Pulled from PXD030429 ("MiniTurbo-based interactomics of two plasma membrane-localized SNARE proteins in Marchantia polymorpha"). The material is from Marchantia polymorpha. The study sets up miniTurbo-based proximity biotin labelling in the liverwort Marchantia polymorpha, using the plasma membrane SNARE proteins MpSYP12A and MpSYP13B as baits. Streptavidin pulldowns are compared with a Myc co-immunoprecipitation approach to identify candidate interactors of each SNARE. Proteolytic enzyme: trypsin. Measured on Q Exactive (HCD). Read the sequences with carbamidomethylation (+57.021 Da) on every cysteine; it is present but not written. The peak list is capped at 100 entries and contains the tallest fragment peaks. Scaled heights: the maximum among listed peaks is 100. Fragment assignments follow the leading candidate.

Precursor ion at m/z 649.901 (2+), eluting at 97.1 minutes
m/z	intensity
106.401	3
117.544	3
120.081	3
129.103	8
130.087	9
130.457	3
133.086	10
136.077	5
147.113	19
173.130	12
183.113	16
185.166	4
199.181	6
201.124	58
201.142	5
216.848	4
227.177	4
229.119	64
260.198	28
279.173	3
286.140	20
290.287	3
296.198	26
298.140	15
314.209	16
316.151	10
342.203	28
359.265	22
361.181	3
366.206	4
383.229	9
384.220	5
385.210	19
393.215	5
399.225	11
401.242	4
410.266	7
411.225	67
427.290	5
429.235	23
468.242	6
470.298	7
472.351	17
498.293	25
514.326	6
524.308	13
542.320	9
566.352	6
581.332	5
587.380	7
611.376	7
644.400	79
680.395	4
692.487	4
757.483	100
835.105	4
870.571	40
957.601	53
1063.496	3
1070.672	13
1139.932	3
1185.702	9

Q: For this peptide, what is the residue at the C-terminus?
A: Lysine, written K.

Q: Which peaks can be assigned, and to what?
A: 757.483: y7, 644.400: y6, 411.225: b4-H2O, 229.119: b2, 201.124: a2, 957.601: y9, 870.571: y8, 342.203: b3, 260.198: y2, 429.235: b4, 359.265: y3, 286.140: int(LGD), 385.210: int(GDIV), 147.113: y1, 472.351: y4, 314.209: a3, 298.140: int(DLS-H2O), 524.308: b5-H2O, 399.225: int(ILGD), 316.151: int(DLS), 130.087: y1-NH3, 1185.702: y11, 542.320: b5, 129.103: y1-H2O, 470.298: y9-H2O(2+), 587.380: y5, 514.326: a5, 199.181: int(IL-CO), 427.290: int(LSIL), 401.242: a4, 227.177: int(IL)

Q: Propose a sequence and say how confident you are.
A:
1. LDLSILGDIVLK, very strong

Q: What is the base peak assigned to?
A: The identity of the m/z 757.483 peak is y7: the last 7 residues (LGDIVLK), charge 1+.

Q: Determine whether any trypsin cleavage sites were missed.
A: No missed cleavages.

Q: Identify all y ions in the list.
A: y1, y2, y3, y4, y5, y6, y7, y8, y9 and y11.